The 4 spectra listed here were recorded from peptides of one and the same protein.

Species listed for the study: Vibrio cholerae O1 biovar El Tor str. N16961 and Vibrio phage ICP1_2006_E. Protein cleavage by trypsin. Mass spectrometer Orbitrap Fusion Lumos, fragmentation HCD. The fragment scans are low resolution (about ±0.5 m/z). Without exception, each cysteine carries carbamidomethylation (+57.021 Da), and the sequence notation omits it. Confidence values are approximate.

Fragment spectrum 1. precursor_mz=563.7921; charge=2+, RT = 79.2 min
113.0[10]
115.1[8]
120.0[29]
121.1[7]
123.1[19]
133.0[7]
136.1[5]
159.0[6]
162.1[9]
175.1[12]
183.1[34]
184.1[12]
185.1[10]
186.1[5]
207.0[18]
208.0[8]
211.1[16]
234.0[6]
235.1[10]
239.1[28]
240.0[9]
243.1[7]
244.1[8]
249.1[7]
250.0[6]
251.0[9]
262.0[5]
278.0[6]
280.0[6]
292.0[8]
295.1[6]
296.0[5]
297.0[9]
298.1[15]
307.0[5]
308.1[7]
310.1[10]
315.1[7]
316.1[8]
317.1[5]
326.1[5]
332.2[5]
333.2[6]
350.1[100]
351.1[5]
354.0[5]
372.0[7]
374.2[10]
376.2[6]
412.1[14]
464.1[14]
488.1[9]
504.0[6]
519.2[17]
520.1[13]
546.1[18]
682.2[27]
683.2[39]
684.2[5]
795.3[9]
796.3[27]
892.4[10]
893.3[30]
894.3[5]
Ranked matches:
1. FSPLYWSAR	0.99
Assigned peaks: 136.1 Y immonium; 159.0 W immonium; 175.1 y1; 207.0 a2; 235.1 b2; 316.1 y3-NH3; 333.2 y3; 519.2 y4; 682.2 y5; 795.3 y6; 892.4 y7

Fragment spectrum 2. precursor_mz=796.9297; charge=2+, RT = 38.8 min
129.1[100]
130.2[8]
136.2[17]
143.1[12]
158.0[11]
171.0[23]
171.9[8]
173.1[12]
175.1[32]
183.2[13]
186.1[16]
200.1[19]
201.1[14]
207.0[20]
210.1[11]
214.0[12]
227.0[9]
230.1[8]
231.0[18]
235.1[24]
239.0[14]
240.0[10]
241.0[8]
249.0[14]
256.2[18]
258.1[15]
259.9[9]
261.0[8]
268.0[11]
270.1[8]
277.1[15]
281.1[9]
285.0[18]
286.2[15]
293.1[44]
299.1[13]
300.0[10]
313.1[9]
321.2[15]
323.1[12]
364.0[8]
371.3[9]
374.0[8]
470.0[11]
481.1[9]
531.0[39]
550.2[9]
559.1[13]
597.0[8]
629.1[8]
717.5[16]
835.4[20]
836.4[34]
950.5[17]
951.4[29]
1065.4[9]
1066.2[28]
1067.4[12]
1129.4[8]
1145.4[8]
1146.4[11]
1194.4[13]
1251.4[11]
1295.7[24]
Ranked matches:
1. AKVTKDDNGNLVYR	0.99
Assigned peaks: 136.2 Y immonium; 158.0 y1-NH3; 175.1 y1; 183.2 b2-NH3; 200.1 b2; 281.1 b3-H2O; 299.1 b3; 321.2 y2-NH3; 550.2 y4; 835.4 y7; 950.5 y8; 1065.4 y9

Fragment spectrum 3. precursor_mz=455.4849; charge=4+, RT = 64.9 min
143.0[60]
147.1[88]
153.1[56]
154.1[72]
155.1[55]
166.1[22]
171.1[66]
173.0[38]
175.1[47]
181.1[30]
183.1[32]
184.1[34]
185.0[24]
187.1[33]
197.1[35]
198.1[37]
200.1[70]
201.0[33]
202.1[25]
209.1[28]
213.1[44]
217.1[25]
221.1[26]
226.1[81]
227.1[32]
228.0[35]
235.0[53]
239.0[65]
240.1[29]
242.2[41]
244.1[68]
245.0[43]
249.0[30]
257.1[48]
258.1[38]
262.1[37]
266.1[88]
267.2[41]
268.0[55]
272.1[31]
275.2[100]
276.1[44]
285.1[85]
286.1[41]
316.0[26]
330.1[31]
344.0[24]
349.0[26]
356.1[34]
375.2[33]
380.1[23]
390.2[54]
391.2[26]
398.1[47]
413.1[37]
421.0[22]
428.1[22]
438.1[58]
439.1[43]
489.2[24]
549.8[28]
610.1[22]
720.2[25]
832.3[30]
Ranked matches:
1. LSM[Oxidation]NLFHQIDDVDKK	0.99
Assigned peaks: 147.1 y1; 173.0 a2; 275.2 y2; 390.2 y3; 489.2 y4; 549.8 y9(2+); 832.3 y7

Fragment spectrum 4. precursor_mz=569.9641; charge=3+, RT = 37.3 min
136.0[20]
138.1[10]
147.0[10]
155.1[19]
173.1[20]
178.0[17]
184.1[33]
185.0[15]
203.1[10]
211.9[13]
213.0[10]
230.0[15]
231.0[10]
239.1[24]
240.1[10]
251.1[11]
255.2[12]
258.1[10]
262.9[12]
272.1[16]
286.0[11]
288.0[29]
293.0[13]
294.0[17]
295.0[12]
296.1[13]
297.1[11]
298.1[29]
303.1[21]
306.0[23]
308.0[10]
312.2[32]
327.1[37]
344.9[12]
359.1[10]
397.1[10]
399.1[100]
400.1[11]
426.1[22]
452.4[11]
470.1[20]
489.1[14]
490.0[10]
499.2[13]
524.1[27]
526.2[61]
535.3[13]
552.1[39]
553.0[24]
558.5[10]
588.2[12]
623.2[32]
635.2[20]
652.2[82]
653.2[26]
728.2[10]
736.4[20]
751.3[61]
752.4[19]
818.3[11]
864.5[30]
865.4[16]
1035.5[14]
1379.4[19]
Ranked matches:
1. VTKDDNGNLVYRGEK	0.99
Assigned peaks: 136.0 Y immonium; 147.0 y1; 173.1 a2; 258.1 y2-H2O; 327.1 y8(3+); 426.1 b4-H2O; 470.1 b9-H2O(2+); 489.1 y4; 635.2 y5-NH3; 652.2 y5; 653.2 y5 13C; 751.3 y6; 752.4 y6 13C; 864.5 y7; 865.4 y7 13C; 1035.5 y9; 1379.4 y12

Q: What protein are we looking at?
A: Uncharacterized protein ORF125 (ORF125, F1D1E8, Vibrio phage).

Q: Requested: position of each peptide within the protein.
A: LSMNLFHQIDDVDKK (86-100), AKVTKDDNGNLVYR (172-185), VTKDDNGNLVYRGEK (174-188), FSPLYWSAR (250-258).

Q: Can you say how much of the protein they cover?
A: 15% of the sequence (41 out of 278 residues).